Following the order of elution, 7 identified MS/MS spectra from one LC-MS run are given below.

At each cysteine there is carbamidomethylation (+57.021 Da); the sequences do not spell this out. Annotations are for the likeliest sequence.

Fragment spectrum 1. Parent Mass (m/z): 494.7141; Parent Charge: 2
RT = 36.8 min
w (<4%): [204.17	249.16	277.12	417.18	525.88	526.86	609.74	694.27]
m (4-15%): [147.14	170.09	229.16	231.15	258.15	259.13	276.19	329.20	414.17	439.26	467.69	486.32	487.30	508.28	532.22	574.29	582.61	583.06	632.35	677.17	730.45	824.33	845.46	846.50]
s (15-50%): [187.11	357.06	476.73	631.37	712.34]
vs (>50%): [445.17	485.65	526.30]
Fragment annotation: 147.14 (y1 +K), 276.19 (y2 +E), 439.26 (y3 +Y), 526.30 (y4 +S), 712.34 (y6 +GE), 357.06 (y6++), 258.15 (y2-H2O), 508.28 (y4-H2O), 694.27 (y6-H2O), 445.17 (b4-H2O), 532.22 (b5-H2O), 824.33 (b7-H2O), 249.16 (a2), 485.65 (precursor-H2O++)
Likeliest peptide: EFGESYEK [secure, 99%]

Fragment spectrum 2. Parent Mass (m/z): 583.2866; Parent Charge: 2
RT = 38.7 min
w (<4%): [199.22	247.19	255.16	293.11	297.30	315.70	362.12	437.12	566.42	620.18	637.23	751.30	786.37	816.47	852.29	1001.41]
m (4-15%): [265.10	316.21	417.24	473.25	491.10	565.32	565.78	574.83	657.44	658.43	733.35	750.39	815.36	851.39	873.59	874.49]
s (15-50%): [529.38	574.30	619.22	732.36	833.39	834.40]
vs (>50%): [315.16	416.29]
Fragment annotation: 315.16 (y3 +PAK), 416.29 (y4 +T), 529.38 (y5 +L), 657.44 (y6 +Q), 786.37 (y7 +E), 873.59 (y8 +S), 293.11 (b2 +EY), 637.23 (b5 +SEQ), 750.39 (b6 +L), 851.39 (b7 +T), 297.30 (y3-H2O), 362.12 (b3-H2O), 491.10 (b4-H2O), 619.22 (b5-H2O), 732.36 (b6-H2O), 833.39 (b7-H2O), 1001.41 (b9-H2O), 574.30 (precursor-H2O++), 417.24 (y4 iso1), 658.43 (y6 iso1), 751.30 (b6 iso1), 852.29 (b7 iso1), 874.49 (y8 iso1)
Likeliest peptide: EYSEQLTPAK [secure, 99%]

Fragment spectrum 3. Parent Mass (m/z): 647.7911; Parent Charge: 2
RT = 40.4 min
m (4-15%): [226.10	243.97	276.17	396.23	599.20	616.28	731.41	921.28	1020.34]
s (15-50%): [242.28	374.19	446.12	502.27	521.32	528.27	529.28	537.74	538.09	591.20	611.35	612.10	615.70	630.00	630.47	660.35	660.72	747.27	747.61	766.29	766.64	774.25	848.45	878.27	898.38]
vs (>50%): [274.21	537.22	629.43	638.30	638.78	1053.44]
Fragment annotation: 374.19 (y3 +QAR), 521.32 (y4 +F), 1053.44 (y8), 591.20 (y9++ +Q), 242.28 (b2 +LQ), 774.25 (b6), 921.28 (b7 +F), 638.78 (precursor-H2O++)
Likeliest peptide: LQDCEQFQAR [probable, 90%]

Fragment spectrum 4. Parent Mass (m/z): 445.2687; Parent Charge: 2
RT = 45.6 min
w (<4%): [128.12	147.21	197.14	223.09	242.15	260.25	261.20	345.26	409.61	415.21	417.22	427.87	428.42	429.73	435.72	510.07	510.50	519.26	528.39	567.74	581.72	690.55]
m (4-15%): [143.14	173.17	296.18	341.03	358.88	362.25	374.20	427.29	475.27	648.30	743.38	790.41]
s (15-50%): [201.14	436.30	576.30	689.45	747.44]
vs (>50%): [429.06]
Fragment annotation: 147.21 (y1 +K), 261.20 (y2 +N), 362.25 (y3 +T), 475.27 (y4 +L), 576.30 (y5 +T), 689.45 (y6 +I), 790.41 (y7 +T), 201.14 (b2 +VT), 415.21 (b4 +IT), 528.39 (b5 +L), 743.38 (b7 +TN), 296.18 (b3-H2O), 173.17 (a2), 436.30 (precursor-H2O++), 690.55 (y6 iso1)
Likeliest peptide: VTITLTNK [secure, 99%]

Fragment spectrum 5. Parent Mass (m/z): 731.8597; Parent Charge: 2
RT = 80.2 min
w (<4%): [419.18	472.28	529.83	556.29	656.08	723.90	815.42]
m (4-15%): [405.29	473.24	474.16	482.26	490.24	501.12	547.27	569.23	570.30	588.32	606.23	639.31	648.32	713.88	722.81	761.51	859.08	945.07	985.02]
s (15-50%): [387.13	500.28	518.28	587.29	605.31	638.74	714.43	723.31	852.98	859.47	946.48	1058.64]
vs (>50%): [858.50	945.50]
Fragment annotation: 547.27 (y4), 648.32 (y5 +T), 761.51 (y6 +L), 858.50 (y7 +P), 945.50 (y8 +S), 473.24 (y8++), 1058.64 (y9 +L), 529.83 (y9++), 639.31 (y11++ +SM), 405.29 (b4), 518.28 (b5 +L), 605.31 (b6 +S), 815.42 (b8 +PL), 387.13 (b4-H2O), 500.28 (b5-H2O), 587.29 (b6-H2O), 490.24 (a5), 722.81 (precursor-H2O++), 501.12 (b5-H2O iso1), 588.32 (b6-H2O iso1), 606.23 (b6 iso1), 946.48 (y8 iso1)
Likeliest peptide: SVSMLSPLTDEQR [secure, 99%]

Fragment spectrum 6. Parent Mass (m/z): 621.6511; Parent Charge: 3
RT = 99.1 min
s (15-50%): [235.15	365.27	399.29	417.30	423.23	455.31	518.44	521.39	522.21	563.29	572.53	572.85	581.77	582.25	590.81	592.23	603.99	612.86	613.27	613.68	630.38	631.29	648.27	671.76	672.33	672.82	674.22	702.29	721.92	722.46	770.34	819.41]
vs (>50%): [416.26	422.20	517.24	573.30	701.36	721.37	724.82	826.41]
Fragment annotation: 416.26 (y4), 517.24 (y5 +T), 630.38 (y6 +L), 701.36 (y7 +A), 672.82 (y14++), 235.15 (b2 +SF), 648.27 (b7), 582.25 (b13++), 674.22 (b15++ +AL), 724.82 (b16++ +T), 399.29 (y4-NH3), 770.34 (y17-H2O++), 572.85 (b13-H2O++), 417.30 (y4 iso1)
Likeliest peptide: SFAAAAEDAAASVALTPTAK [probable, 90%]

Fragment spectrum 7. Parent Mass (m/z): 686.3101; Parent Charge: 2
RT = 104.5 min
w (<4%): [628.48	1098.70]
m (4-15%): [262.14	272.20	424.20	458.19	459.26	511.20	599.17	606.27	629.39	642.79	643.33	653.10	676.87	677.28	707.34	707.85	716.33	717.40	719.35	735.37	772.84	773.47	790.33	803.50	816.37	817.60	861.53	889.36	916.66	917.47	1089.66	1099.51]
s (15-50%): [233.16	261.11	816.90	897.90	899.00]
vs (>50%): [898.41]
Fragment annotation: 606.27 (y5), 719.35 (y6 +I), 790.33 (y7 +A), 861.53 (y8 +A), 233.16 (b2 +MT), 511.20 (b4 +MF), 773.47 (y7-NH3)
Likeliest peptide: MTMFAAINDAMR [probable, 90%]

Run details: The material is from Prymnesium parvum. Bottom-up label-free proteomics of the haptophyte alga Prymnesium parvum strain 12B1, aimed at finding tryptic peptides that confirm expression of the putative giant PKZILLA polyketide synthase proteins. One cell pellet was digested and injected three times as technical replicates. Conditions of this sample: strain: 12B1; material: lyophilized cell pellet; extract: tryptic peptides (urea/SDS lysate). Protease used: trypsin. Acquisition: CID on Orbitrap Fusion. Expect fragment mass errors of up to 0.5 m/z.